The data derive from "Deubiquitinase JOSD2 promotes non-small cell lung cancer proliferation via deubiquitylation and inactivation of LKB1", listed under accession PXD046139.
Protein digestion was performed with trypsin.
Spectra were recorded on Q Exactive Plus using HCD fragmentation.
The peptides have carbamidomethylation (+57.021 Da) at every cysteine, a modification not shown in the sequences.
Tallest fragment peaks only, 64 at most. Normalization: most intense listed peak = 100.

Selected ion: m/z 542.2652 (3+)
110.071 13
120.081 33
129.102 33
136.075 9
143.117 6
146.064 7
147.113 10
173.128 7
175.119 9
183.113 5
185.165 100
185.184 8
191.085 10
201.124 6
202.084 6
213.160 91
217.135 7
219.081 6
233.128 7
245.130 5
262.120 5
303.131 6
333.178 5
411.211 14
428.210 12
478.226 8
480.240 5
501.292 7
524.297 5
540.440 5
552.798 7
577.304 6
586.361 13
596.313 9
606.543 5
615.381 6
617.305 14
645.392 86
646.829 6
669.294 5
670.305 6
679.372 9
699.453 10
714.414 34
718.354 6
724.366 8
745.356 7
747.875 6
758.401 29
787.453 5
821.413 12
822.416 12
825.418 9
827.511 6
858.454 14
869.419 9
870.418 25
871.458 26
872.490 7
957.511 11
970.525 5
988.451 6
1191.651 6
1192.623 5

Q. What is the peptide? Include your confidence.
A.
1) MSNTSFVIQHFADK (prob. 99%)

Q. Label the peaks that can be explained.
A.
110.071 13 imm(H)
120.081 33 imm(F)
129.102 33 y(1)-H2O
136.075 9 n/a
143.117 6 n/a
146.064 7 n/a
147.113 10 y(1)
173.128 7 n/a
175.119 9 n/a
183.113 5 n/a
185.165 100 n/a
185.184 8 n/a
191.085 10 a(2)
201.124 6 n/a
202.084 6 n/a
213.160 91 n/a
217.135 7 n/a
219.081 6 b(2)
233.128 7 n/a
245.130 5 n/a
262.120 5 n/a
303.131 6 n/a
333.178 5 y(3)
411.211 14 n/a
428.210 12 n/a
478.226 8 n/a
480.240 5 y(4)
501.292 7 n/a
524.297 5 n/a
540.440 5 n/a
552.798 7 y(9)²⁺
577.304 6 n/a
586.361 13 n/a
596.313 9 y(10)²⁺
606.543 5 n/a
615.381 6 n/a
617.305 14 y(5)
645.392 86 n/a
646.829 6 y(11)²⁺
669.294 5 n/a
670.305 6 n/a
679.372 9 n/a
699.453 10 n/a
714.414 34 n/a
718.354 6 n/a
724.366 8 n/a
745.356 7 y(6)
747.875 6 n/a
758.401 29 n/a
787.453 5 n/a
821.413 12 n/a
822.416 12 n/a
825.418 9 n/a
827.511 6 n/a
858.454 14 y(7)
869.419 9 n/a
870.418 25 n/a
871.458 26 n/a
872.490 7 n/a
957.511 11 y(8)
970.525 5 n/a
988.451 6 n/a
1191.651 6 n/a
1192.623 5 n/a

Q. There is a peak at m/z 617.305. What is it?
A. At m/z 617.305: y(5), corresponding to the last 5 residues (HFADK), charge 1+.